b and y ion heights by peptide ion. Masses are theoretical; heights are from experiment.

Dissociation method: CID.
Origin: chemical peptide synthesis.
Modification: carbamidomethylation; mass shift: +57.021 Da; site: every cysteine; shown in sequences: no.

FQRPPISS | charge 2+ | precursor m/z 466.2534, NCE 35
193.082 (32) y(2)
276.134 (25) b(2)
313.674 (6) b(5)++
370.216 (32) b(6)++
392.719 (3) y(7)++
403.219 (2) y(4)
413.732 (100) b(7)++
432.235 (39) b(3)
500.271 (39) y(5)
529.288 (2) b(4)
656.373 (57) y(6)
739.425 (91) b(6)
784.431 (3) y(7)
826.457 (10) b(7)

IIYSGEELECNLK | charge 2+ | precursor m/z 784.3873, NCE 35
227.175 (3) b(2)
260.197 (2) y(2)
374.240 (7) y(3)
390.239 (5) b(3)
477.271 (4) b(4)
517.745 (3) y(8)++
534.270 (26) y(4)
589.772 (2) y(10)++
663.335 (38) b(6)
671.303 (100) y(11)++
727.845 (5) y(12)++
776.397 (18) y(6)
792.377 (5) b(7)
905.440 (37) y(7)
1034.482 (30) y(8)
1091.504 (30) y(9)
1178.536 (37) y(10)
1194.535 (10) b(10)
1308.578 (6) b(11)
1341.599 (49) y(11)
1421.662 (11) b(12)

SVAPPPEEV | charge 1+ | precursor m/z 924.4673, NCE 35
473.224 (1) y(4)
570.277 (3) y(5)
667.330 (100) y(6)
738.367 (12) y(7)
807.388 (4) b(8)

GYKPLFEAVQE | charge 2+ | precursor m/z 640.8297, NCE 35
276.119 (22) y(2)
349.187 (16) b(3)
375.187 (7) y(3)
446.240 (16) b(4)
453.740 (11) b(8)++
503.274 (20) b(9)++
530.787 (9) y(9)++
559.324 (20) b(5)
567.303 (42) b(10)++
575.267 (47) y(5)
612.319 (27) y(10)++
706.392 (24) b(6)
722.336 (13) y(6)
835.420 (33) y(7)
906.472 (24) b(8)
932.472 (100) y(8)
1005.540 (87) b(9)
1060.567 (4) y(9)
1133.599 (16) b(10)

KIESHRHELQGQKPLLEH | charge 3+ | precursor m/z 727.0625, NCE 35
285.119 (2) y(2)
371.229 (2) b(3)
398.203 (2) y(3)
444.744 (3) b(7)++
509.265 (6) b(8)++
565.807 (5) b(9)++
581.833 (5) y(10)++
595.320 (2) b(5)
608.340 (10) y(5)
629.836 (10) b(10)++
658.347 (3) b(11)++
714.883 (4) y(12)++
736.435 (2) y(6)
751.421 (3) b(6)
786.424 (18) b(13)++
792.934 (4) y(13)++
861.463 (4) y(14)++
888.480 (2) b(7)
891.492 (9) b(15)++
904.979 (16) y(15)++
921.515 (6) y(8)
948.034 (32) b(16)++
969.501 (24) y(16)++
1012.555 (100) b(17)++
1017.522 (8) b(8)
1026.043 (11) y(17)++
1130.607 (2) b(9)
1162.658 (2) y(10)
1258.665 (2) b(10)
1443.745 (1) b(12)

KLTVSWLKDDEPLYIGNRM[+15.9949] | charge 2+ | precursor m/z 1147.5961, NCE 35
442.302 (5) b(4)
493.219 (25) y(4)
606.303 (15) y(5)
715.414 (15) b(6)
769.366 (15) y(6)
828.498 (45) b(7)
926.949 (10) y(15)++
956.593 (40) b(8)
976.483 (10) y(16)++
979.503 (80) y(8)
1027.007 (20) y(17)++
1065.073 (25) b(18)++
1071.620 (50) b(9)
1083.549 (60) y(18)++
1108.546 (95) y(9)
1186.647 (100) b(10)
1223.573 (55) y(10)
1315.689 (70) b(11)
1338.599 (55) y(11)
1466.694 (45) y(12)
1525.826 (15) b(13)
1579.778 (25) y(13)
1688.889 (25) b(14)
1765.858 (10) y(14)
1801.974 (35) b(15)
1852.890 (15) y(15)

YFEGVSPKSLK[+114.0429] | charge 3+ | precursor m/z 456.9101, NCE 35
261.156 (12) y(1)
295.187 (2) y(4)++
311.139 (28) b(2)
343.713 (100) y(5)++
374.240 (3) y(2)
387.229 (88) y(6)++
436.764 (12) y(7)++
440.182 (24) b(3)
461.272 (1) y(3)
465.274 (5) y(8)++
497.203 (7) b(4)
498.245 (2) b(9)++
529.796 (73) y(9)++
554.787 (13) b(10)++
589.367 (7) y(4)
596.271 (24) b(5)
603.330 (35) y(10)++
683.304 (9) b(6)
686.420 (38) y(5)
773.452 (15) y(6)
780.356 (2) b(7)
929.541 (1) y(8)

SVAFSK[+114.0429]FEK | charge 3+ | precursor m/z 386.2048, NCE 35
147.113 (1) y(1)
187.108 (12) b(2)
258.145 (2) b(3)
367.695 (6) b(6)++
376.701 (5) y(5)++
423.224 (2) y(3)
450.235 (5) y(6)++
485.753 (100) y(7)++
752.394 (3) y(5)